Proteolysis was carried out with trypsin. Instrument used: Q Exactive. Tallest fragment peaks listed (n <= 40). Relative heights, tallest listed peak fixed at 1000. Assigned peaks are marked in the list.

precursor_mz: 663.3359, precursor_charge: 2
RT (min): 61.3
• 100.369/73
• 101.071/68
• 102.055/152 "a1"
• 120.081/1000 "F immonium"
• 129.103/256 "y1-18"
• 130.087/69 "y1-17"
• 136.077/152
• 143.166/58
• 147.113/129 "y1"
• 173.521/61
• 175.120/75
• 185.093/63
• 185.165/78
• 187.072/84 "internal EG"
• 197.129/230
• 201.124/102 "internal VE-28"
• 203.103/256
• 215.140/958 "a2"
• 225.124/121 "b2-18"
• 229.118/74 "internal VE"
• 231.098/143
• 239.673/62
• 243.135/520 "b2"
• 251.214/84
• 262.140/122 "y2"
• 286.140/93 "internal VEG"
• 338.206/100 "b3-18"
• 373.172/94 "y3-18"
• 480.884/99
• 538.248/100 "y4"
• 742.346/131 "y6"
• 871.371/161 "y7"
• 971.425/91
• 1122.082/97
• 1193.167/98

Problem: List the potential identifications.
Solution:
1. ELIVEGFFEDK (confidence 0.99)

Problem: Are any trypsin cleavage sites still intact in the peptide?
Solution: The peptide contains none.

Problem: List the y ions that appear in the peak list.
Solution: y1, y2, y4, y6 and y7.

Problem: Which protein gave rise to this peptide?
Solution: Uncharacterized protein (TPE_2287, S6A4T6, Treponema pedis), residues 382 to 392.

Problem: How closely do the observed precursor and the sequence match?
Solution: That is an error of +1.6 ppm, since the calculated m/z is 663.3348.